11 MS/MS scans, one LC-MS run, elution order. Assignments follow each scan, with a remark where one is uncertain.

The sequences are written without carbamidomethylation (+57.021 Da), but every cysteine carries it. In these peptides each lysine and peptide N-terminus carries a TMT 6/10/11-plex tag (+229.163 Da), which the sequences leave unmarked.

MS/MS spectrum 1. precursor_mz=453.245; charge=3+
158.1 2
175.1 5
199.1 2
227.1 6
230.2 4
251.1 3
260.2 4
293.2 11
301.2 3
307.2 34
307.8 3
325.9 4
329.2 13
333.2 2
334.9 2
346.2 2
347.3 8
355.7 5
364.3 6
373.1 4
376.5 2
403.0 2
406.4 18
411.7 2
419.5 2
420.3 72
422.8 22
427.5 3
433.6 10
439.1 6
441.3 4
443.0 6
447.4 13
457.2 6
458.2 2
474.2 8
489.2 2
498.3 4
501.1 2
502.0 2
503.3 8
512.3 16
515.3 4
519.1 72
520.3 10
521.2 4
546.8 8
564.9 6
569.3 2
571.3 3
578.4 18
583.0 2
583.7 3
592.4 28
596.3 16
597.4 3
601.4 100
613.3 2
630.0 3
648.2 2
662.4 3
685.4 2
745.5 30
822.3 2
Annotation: y(1) +R at 175.1, y(4) +PSC at 519.1, y(4)++ at 260.2, y(5) +E at 648.2, y(6) +P at 745.5, y(6)++ at 373.1, y(8)++ +QR at 515.3, b(1) +V at 329.2, b(2) +Q at 457.2, b(3)++ +R at 307.2, b(4)++ +P at 355.7, b(5)++ +E at 420.3, b(7)++ +PS at 512.3, b(8)++ +C at 592.4, b(3)-NH3 at 596.3, b(7)-H2O++ at 503.3, precursor-H2O+++ at 447.4, b(2) M+1 at 458.2, y(4) M+1 at 520.3, b(3)-NH3 M+1 at 597.4
Peptide: VQRPEPSCR
Conf.: very strong
Not ruled out: none
Modifications: only the fixed ones; Backbone bonds with an ion: 7 of 8

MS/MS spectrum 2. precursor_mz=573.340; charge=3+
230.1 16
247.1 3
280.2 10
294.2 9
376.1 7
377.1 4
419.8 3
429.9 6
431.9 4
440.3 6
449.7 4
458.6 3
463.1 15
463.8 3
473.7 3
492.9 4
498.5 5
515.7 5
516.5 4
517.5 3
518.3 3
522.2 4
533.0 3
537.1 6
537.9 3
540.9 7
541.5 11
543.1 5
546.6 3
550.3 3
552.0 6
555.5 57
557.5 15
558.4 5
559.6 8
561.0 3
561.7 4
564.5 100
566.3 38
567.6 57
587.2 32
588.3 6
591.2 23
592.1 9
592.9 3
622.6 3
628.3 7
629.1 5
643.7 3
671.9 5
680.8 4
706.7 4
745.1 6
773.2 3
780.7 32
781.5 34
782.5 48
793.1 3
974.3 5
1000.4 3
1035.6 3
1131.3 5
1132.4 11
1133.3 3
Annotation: y(1) +K at 376.1, y(2) +S at 463.1, y(3) +Q at 591.2, y(9)++ at 566.3, b(1) +K at 587.2, b(1)++ at 294.2, b(3) +PP at 781.5, b(7)++ at 564.5, b(8)++ +Q at 628.3, b(9)++ +S at 671.9, y(9)-H2O++ or y(9)-NH3++ at 557.5, b(1) M+1 at 588.3, y(3) M+1 at 592.1
Peptide: KPPGSSDQSK
Conf.: very strong
Not ruled out: none
Modifications: only the fixed ones; Backbone bonds with an ion: 5 of 9

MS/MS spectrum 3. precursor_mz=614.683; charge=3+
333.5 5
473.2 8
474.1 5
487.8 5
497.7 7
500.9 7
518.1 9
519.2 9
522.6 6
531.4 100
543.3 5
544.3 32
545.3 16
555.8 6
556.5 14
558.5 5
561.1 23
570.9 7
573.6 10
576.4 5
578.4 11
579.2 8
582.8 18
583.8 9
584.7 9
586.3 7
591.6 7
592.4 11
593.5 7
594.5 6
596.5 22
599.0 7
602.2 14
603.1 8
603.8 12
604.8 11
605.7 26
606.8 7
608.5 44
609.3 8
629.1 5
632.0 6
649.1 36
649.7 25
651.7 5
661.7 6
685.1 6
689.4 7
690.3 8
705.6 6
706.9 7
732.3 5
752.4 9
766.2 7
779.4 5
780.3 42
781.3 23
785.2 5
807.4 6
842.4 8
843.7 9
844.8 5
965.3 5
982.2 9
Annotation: none made
Peptide: not identified

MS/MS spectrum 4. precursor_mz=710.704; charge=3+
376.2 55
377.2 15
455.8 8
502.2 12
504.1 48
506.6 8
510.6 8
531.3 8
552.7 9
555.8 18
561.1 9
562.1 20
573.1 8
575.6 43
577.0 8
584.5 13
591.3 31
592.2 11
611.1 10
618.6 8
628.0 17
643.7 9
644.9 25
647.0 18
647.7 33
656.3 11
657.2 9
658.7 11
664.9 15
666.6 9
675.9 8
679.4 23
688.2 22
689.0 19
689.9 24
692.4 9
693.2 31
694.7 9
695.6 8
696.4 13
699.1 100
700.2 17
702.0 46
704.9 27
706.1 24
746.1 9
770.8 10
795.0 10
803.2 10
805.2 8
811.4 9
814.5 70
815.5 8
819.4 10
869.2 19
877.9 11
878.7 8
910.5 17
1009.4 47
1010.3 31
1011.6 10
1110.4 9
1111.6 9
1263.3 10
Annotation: y(1) +K at 376.2, y(2) +Q at 504.1, y(3) +S at 591.3, y(5) +LD at 819.4, y(8)++ +GSG at 510.6, y(9)++ +T at 561.1, y(10)++ +V at 611.1, b(5) at 811.4, b(6) +V at 910.5, b(6)++ at 455.8, b(7) +V at 1009.4, b(8) +T at 1110.4, b(8)++ at 555.8, b(9)++ +G at 584.5, b(10)++ +S at 628.0, b(11)++ +G at 656.3, b(15)++ at 877.9, y(3)-H2O at 573.1, y(4)-H2O at 688.2, b(9)-H2O++ at 575.6, b(10)-H2O++ at 618.6, precursor-H2O+++ at 704.9, y(1) M+1 at 377.2, y(3) M+1 at 592.2, b(7) M+1 at 1010.3
Peptide: YSN[+0.9840]SEVVTGSGLDSQK
Conf.: strong
Not ruled out: none
Modifications: deamidation on N3; Backbone bonds with an ion: 10 of 15

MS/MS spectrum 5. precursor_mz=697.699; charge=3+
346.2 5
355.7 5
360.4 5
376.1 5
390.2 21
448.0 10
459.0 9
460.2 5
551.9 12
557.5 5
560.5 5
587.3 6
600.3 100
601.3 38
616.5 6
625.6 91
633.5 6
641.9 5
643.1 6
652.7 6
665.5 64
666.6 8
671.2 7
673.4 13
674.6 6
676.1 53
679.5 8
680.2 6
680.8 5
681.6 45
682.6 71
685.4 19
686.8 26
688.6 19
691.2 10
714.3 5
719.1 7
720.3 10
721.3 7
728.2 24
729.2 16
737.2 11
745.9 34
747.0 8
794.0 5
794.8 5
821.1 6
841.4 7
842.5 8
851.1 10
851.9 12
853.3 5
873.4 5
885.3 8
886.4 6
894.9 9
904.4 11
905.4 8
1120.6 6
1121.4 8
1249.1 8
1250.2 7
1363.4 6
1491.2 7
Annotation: y(3) +SQR at 390.2, y(5) +PL at 600.3, y(6) +Q at 728.2, y(7) +L at 841.4, y(12)++ at 686.8, y(15)++ +AM[+15.9949]L at 851.9, b(3) +TGA at 459.0, b(7) at 904.4, b(9) +SE at 1120.6, b(10)++ +E at 625.6, b(11)++ +L at 681.6, b(12)++ +Q at 745.9, b(14)++ +PL at 851.1, b(15)++ +S at 894.9, b(9)-H2O++ at 551.9, b(12)-H2O++ or b(12)-NH3++ at 737.2, y(5) M+1 at 601.3, b(7) M+1 at 905.4
Peptide: TGAM[+15.9949]LGQSEELQPLSQR at M+1
Conf.: very strong
Not ruled out: none
Modifications: oxidation on M4; Backbone bonds with an ion: 10 of 16

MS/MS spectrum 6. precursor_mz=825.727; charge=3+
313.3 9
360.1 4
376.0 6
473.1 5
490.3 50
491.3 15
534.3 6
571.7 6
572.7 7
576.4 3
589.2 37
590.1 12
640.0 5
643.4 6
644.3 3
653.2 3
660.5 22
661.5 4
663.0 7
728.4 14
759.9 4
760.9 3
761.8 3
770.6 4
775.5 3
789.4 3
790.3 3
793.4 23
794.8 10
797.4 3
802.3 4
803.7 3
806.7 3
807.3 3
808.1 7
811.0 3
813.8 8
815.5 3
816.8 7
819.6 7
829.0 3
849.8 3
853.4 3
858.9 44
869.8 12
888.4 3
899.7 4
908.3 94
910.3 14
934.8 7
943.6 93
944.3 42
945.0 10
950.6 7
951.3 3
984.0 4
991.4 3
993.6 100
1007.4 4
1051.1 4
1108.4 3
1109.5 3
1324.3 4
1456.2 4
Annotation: y(2) +NK at 490.3, y(3) +V at 589.2, y(4) +A at 660.5, y(6) +EV at 888.4, b(3) +CGS at 534.3, b(8) at 1007.4, b(9) +T at 1108.4, b(11)++ +SE at 663.0, b(12)++ +M at 728.4, b(13)++ +M at 793.4, b(15)++ +EV at 908.3, b(16)++ +A at 943.6, y(4)-NH3 at 643.4, y(14)-H2O++ at 869.8, y(2) M+1 at 491.3, y(3) M+1 at 590.1, y(4)-NH3 M+1 at 644.3, y(4) M+1 at 661.5
Peptide: CGSPSDSSTSEMMEVAVNK at M+1
Conf.: very strong
Not ruled out: none
Modifications: only the fixed ones; Backbone bonds with an ion: 9 of 18

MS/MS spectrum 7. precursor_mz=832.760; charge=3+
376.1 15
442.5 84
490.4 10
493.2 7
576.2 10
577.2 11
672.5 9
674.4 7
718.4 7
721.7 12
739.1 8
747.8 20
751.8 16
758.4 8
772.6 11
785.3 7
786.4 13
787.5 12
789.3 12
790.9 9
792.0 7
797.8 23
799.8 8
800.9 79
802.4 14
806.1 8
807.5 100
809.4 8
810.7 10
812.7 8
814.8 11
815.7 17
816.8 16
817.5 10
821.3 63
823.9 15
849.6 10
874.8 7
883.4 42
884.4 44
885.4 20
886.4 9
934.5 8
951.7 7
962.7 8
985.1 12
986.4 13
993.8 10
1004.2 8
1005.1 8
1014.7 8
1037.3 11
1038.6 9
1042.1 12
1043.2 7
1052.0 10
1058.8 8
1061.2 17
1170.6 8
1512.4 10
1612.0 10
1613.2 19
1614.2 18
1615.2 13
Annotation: y(1) +K at 376.1, y(3) +SI at 576.2, y(5) +PI at 786.4, y(6) +P at 883.4, y(6)++ at 442.5, y(7)++ +T at 493.2, b(18)++ at 1004.2, b(14)-H2O++ at 797.8
Peptide: AGSDGDIM[+15.9949]DSSTETPPISIK at M+1
Conf.: weak
Not ruled out: none

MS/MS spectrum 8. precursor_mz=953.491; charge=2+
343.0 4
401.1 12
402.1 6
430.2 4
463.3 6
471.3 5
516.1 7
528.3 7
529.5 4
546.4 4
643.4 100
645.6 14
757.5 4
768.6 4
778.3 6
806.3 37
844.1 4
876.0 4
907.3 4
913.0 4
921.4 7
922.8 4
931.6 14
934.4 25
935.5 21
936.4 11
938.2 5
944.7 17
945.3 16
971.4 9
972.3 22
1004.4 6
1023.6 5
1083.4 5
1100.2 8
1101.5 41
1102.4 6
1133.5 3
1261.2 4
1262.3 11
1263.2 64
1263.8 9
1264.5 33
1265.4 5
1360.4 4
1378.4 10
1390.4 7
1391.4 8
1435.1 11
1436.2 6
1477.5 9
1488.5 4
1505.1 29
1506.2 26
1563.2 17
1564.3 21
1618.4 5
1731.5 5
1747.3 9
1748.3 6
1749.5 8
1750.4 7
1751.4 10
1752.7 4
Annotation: y(3) +ILR at 401.1, y(4) +D at 516.1, y(8) at 972.3, y(9) +Q at 1100.2, y(10) +Y at 1263.2, y(11) +D at 1378.4, b(1) +I at 343.0, b(3) +GA at 471.3, b(4) +G at 528.3, b(5) +D at 643.4, b(6) +Y at 806.3, b(7) +Q at 934.4, b(11) at 1390.4, y(9)-NH3 at 1083.4, y(11)-H2O at 1360.4, a(6) at 778.3, a(12) at 1477.5, precursor-H2O++ at 944.7, precursor-NH3++ at 945.3
Peptide: IGAGDYQPTEQ[+0.9840]DILR
Conf.: strong
Not ruled out: IGAGDYQ[+0.9840]PTEQDILR (very weak)
The doubt is over which residue is modified.
Modifications: deamidation on Q11; Backbone bonds with an ion: 8 of 14

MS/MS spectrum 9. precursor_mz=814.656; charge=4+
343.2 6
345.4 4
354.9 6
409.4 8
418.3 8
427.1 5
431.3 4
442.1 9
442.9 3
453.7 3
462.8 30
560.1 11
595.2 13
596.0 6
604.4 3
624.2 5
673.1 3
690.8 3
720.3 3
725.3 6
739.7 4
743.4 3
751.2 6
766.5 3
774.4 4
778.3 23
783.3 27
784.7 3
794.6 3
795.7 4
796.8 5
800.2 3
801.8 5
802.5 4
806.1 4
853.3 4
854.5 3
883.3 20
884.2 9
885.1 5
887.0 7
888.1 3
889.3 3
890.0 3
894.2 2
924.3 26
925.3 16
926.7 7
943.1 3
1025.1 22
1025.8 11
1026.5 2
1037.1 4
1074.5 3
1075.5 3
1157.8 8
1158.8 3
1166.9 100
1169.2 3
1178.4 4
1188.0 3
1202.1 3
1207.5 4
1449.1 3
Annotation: y(3) +QQR at 431.3, y(4) +E at 560.1, y(5) +L at 673.1, y(7) +PL at 883.3, y(7)++ at 442.1, y(15)++ at 889.3, y(18)++ +N[+0.9840]GV at 1025.1, y(19)++ +V at 1074.5, y(21)++ +PS at 1166.9, y(22)++ +A at 1202.1, b(1) +L at 343.2, b(4) +PPS at 624.2, b(5) +T at 725.3, b(6) +Q at 853.3, b(7) +A at 924.3, b(7)++ at 462.8, b(10) +PSV at 1207.5, y(21)-H2O++ or y(21)-NH3++ at 1157.8, b(6) M+1 at 854.5, y(7) M+1 at 884.2, b(7) M+1 at 925.3
Peptide: LPPSTQAPSVN[+0.9840]GVCTDTDSSQPLLEQQR
Conf.: moderate
Not ruled out: LPPSTQAPSVNGVCTDTDSSQ[+0.9840]PLLEQQR (very weak)
The doubt is over which residue is modified.

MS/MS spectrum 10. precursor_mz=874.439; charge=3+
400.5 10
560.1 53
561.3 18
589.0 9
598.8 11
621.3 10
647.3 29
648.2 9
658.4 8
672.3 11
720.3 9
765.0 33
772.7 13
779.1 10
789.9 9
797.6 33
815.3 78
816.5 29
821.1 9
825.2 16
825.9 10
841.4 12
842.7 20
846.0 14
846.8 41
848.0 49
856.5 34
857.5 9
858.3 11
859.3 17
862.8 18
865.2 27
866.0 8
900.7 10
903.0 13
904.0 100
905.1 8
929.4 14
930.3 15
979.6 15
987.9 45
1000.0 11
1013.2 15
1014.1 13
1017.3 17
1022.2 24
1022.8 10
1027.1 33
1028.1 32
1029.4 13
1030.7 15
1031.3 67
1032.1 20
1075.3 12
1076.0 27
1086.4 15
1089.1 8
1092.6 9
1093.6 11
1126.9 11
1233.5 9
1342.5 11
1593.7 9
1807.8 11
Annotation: y(3) +PSK at 560.1, y(4) +S at 647.3, y(6) +PA at 815.3, y(7) +N at 929.4, y(8) +Y at 1092.6, y(12) at 1593.7, y(12)++ at 797.6, y(13)++ +V at 846.8, b(7) at 1027.1, b(10) +PAF at 1342.5, b(11)++ +W at 765.0, b(15)++ at 987.9, b(16)++ +S at 1031.3, y(4) M+1 at 648.2, y(6) M+1 at 816.5
Peptide: HGESQCVPAFWYNPASPSK at M+1
Conf.: weak
Not ruled out: HGESQ[+0.9840]CVPAFWYNPASPSK (very weak); HGESQCVPAFWYN[+0.9840]PASPSK (very weak)
The 1 Da shift has two readings: isotope or deamidation.

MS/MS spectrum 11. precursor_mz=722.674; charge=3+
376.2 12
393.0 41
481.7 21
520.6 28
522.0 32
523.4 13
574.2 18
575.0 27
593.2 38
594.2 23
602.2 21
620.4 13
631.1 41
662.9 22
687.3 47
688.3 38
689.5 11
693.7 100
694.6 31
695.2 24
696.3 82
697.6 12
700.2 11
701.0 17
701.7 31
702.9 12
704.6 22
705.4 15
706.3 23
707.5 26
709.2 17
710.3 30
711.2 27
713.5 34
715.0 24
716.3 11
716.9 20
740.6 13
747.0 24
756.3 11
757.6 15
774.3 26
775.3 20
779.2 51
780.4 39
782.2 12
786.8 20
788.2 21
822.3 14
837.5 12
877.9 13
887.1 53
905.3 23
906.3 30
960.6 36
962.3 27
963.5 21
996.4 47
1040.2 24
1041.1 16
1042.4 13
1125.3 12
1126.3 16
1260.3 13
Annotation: y(3) +FAR at 393.0, y(4) +E at 522.0, y(5) +A at 593.2, y(7) +GE at 779.2, y(9) +NM[+15.9949] at 1040.2, y(9)++ at 520.6, y(10)++ +Y at 602.2, y(11) +G at 1260.3, y(11)++ at 631.1, y(12)++ +M at 696.3, b(3) +ACL at 574.2, b(4) +I at 687.3, b(5) +S at 774.3, b(6) +M at 905.3, b(7) +G at 962.3, b(9)++ +YN at 620.4, b(10)++ +M[+15.9949] at 693.7, b(12)++ +GE at 786.8, b(13)++ +A at 822.3, b(14)++ +E at 887.1, b(15)++ +F at 960.6, b(16)++ +A at 996.4, b(5)-H2O at 756.3, b(14)-H2O++ at 877.9, b(7) M+1 at 963.5, y(9) M+1 at 1041.1
Peptide: ACLISMGYNM[+15.9949]GEAEFAR at M+1
Conf.: very strong
Not ruled out: none
Modifications: oxidation on M10; Backbone bonds with an ion: 13 of 16

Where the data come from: The study's record names Homo sapiens and Mus musculus. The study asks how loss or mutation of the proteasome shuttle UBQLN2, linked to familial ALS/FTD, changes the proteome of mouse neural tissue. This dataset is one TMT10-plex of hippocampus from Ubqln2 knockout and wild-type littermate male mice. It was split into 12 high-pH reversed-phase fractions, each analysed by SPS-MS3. The sample: material: hippocampus; tmt channels: Ubqln2 knockout and wild type littermates mixed; method: TMT10-plex SPS-MS3, Orbitrap Fusion; fraction: 11. Enzymatic digestion was performed using trypsin. Which fragmentation method? CID. MS2 resolution: low (0.5 m/z tolerance).